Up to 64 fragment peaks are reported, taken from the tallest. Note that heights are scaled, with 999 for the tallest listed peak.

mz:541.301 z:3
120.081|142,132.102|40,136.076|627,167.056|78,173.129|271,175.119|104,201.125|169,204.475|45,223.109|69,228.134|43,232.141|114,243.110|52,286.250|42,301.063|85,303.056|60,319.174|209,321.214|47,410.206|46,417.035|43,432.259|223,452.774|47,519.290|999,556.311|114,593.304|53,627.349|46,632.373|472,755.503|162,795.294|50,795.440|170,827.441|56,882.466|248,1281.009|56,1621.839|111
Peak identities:
175.119  y1 +R
232.141  y2 +G
319.174  y3 +S
432.259  y4 +L
519.290  y5 +S
632.373  y6 +L
795.440  y7 +Y
882.466  y8 +S
201.125  b2 +SL
556.311  b5 +QNI
627.349  b6 +A
173.129  a2
228.134  internal-NI
243.110  internal-QN
136.076  imm. Y
First choice: SLQNIALSYLSLSGR, 99%
Mods: none | Calculated monoisotopic mass: 1620.8835 Da | Matched intensity: 76% | Bonds covered: 11 of 14 | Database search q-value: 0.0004 | Neutral mass: 1620.881 Da

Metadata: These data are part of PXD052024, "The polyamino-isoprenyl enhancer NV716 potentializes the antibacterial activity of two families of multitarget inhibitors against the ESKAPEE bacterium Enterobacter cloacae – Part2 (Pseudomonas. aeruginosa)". Organism: Pseudomonas aeruginosa BWHPSA046. Cleavage enzyme: trypsin. Run on Q Exactive Plus. Fragments with a clear isotope pattern were recalculated as singly charged ions.